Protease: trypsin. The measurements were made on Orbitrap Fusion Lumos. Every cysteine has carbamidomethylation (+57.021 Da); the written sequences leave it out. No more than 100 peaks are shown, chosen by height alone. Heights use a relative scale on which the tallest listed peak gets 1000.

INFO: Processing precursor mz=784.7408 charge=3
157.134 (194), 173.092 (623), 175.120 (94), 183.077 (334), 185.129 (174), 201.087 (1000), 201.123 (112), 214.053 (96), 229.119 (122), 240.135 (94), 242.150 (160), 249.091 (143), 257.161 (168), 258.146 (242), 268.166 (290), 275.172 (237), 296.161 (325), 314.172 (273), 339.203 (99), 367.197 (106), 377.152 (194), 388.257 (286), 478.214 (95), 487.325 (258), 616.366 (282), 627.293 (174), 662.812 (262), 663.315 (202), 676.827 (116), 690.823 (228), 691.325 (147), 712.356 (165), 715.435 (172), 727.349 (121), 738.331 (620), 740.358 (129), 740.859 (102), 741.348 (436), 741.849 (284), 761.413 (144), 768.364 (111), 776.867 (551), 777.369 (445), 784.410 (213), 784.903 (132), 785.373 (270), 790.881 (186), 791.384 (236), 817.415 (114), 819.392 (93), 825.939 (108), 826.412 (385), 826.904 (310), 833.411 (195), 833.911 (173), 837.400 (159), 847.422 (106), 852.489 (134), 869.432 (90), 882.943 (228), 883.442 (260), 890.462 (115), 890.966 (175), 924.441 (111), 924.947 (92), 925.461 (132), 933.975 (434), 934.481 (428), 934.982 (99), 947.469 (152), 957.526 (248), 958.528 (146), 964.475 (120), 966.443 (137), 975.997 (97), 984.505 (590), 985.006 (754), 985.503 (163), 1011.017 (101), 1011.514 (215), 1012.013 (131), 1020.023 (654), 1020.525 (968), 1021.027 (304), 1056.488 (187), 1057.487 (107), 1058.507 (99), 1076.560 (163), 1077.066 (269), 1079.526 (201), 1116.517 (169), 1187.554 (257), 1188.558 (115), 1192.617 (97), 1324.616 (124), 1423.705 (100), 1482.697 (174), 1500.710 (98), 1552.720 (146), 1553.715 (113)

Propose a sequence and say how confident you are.
EAIATSEEVGRDLEHVEVLQK
How sure: 99%

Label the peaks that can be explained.
157.134 is internal-AI-CO, 173.092 is a2, 183.077 is b2-H2O, 185.129 is internal-AI, 201.087 is b2, 201.123 is internal-EV-CO, 229.119 is internal-EV, 242.150 is internal-LQ, 257.161 is y2-H2O, 258.146 is y2-NH3, 275.172 is y2, 296.161 is b3-H2O, 314.172 is b3, 367.197 is b4-H2O, 388.257 is y3, 487.325 is y4, 616.366 is y5, 715.435 is y6, 761.413 is y13^2+, 817.415 is y14-NH3^2+, 819.392 is b15^2+, 825.939 is y14^2+, 852.489 is y7, 890.462 is y15^2+, 890.966 is y15^2+ iso1, 924.441 is b17-H2O^2+, 924.947 is b17-H2O^2+ iso1, 925.461 is y16-NH3^2+, 933.975 is y16^2+, 934.481 is y16^2+ iso1, 934.982 is y16^2+ iso2, 975.997 is y17-NH3^2+, 984.505 is y17^2+, 985.006 is y17^2+ iso1, 985.503 is y17^2+ iso2, 1011.017 is y18-H2O^2+, 1011.514 is y18-NH3^2+, 1012.013 is y18-NH3^2+ iso1, 1020.023 is y18^2+, 1020.525 is y18^2+ iso1, 1021.027 is y18^2+ iso2, 1076.560 is y19^2+, 1077.066 is y19^2+ iso1, 1192.617 is y10-NH3, 1482.697 is b14-H2O, 1500.710 is b14

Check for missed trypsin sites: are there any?
1, namely after R11.